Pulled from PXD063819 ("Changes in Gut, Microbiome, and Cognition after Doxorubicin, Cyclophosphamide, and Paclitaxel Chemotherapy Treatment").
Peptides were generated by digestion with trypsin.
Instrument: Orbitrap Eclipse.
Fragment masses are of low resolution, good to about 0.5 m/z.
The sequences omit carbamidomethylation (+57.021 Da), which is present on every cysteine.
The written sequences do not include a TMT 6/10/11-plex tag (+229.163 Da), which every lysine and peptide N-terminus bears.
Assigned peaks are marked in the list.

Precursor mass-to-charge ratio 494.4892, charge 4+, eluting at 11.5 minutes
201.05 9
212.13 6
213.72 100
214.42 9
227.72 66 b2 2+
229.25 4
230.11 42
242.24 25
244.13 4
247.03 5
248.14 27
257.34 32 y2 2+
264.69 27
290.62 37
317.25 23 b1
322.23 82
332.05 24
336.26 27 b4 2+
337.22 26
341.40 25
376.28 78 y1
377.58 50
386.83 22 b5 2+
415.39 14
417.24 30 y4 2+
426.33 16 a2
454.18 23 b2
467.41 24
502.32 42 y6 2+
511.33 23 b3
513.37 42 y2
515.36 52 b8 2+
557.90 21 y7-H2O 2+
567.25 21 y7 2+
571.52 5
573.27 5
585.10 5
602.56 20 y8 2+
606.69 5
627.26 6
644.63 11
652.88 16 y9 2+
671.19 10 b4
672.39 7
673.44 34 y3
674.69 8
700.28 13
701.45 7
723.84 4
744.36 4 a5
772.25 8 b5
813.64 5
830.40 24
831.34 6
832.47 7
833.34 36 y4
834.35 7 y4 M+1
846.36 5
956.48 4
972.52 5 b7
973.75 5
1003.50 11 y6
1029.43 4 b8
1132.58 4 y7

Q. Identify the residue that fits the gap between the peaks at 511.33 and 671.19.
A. Spacing 159.86 -> cysteine (C) with carbamidomethylation, residue mass 160.03.

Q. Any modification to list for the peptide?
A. No, none to report.

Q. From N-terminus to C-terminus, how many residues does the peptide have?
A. It contains 13 residues.

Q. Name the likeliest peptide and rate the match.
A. SHGCTAEGLCCHK
Estimated confidence: firm

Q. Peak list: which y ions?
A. y1, y2, y3, y4, y6, y7, y8 and y9.

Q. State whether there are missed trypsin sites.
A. Zero missed sites.

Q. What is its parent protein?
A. Insulin receptor (Insr, P15208), residues 225 to 237.